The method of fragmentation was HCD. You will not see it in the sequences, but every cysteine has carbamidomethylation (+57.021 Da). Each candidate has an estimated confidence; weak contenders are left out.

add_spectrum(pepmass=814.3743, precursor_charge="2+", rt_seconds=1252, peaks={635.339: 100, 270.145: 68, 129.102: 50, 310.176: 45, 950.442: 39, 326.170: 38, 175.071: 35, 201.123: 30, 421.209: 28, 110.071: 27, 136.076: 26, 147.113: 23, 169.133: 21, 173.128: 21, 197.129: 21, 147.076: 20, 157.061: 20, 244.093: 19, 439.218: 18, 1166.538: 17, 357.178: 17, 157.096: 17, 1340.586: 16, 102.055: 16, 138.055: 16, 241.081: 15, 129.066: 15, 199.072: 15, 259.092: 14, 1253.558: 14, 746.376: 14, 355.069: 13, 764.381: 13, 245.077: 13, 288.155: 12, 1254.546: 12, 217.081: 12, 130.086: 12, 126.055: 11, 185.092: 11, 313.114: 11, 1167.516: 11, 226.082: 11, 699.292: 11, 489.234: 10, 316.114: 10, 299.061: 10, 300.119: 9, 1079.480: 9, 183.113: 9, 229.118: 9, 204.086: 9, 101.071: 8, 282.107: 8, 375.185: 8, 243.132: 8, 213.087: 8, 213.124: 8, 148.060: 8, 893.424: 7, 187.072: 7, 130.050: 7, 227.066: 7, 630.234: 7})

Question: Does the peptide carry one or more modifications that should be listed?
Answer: No reportable modification.

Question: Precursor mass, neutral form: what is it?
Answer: 1626.734 Da [(m/z − 1.00728) × 2].

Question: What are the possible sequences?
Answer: SSLSSSEGEEPVEYK (confidence 0.99)

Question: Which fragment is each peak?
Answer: 102.06 is imm E; 129.10 is y1-H2O; 130.09 is y1-NH3; 136.08 is imm Y; 147.08 is a2; 147.11 is y1; 157.06 is b2-H2O; 169.13 is internal PV-CO; 173.13 is internal SL-CO; 175.07 is b2; 183.11 is internal SL-H2O; 187.07 is internal EG; 197.13 is internal PV; 199.07 is internal SE-H2O; 201.12 is internal SL; 217.08 is internal SE; 229.12 is internal VE; 241.08 is internal EE-H2O; 259.09 is internal EE; 270.15 is b3-H2O; 288.16 is b3; 310.18 is y2; 316.11 is internal EGE; 326.17 is internal EPV; 357.18 is b4-H2O; 375.19 is b4; 421.21 is y3-H2O; 439.22 is y3; 489.23 is internal PVEY; 635.34 is y5; 746.38 is y6-H2O; 764.38 is y6; 893.42 is y7; 950.44 is y8; 1079.48 is y9; 1253.56 is y11; 1340.59 is y12

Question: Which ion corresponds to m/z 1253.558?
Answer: The annotation at m/z 1253.558 is y11, which stands for the last 11 residues (SSEGEEPVEYK), charge 1+.

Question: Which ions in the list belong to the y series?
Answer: y1, y2, y3, y5, y6, y7, y8, y9, y11 and y12.

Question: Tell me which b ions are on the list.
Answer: b2, b3 and b4.

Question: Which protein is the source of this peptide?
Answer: Integrin alpha-5 (ITGA5, P08648), residues 123 to 137.